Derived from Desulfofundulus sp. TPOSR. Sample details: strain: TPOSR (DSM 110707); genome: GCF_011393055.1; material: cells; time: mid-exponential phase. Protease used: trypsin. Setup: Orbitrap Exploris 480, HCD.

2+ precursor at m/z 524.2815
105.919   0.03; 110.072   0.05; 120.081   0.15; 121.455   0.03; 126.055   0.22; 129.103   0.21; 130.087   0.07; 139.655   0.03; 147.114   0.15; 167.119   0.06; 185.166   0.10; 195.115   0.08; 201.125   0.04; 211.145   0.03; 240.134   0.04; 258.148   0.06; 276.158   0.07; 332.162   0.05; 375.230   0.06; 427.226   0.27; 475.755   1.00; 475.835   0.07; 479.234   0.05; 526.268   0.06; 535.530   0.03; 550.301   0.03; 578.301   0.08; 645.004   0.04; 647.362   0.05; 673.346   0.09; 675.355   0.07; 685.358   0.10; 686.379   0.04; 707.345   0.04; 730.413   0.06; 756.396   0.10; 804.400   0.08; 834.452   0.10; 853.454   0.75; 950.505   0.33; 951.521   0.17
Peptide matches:
#1 PPPAYFVEK, probability 0.99
Mods: none | Formula: C52H74N10O13 | Matched intensity: 76% | Source protein: Acetyl-coenzyme A synthetase (acsA, A0A1M6ANU2) | Residues: 19-27
Interpreted peaks: Imm-F at 120.081, y1-H2O at 129.103, y1-NH3 at 130.087, y1 at 147.114, a2 at 167.119, b2 at 195.115, y2-H2O at 258.148, y2 at 276.158, int PAY at 332.162, y3 at 375.230, y7(2+) at 427.226, y8(2+) at 475.755, int PAYF at 479.234, b5 at 526.268, int PAYFV at 578.301, b6 at 673.346, int PPAYFV at 675.355, y5 at 685.358, int PAYFVE at 707.345, y6 at 756.396, y7 at 853.454, y8 at 950.505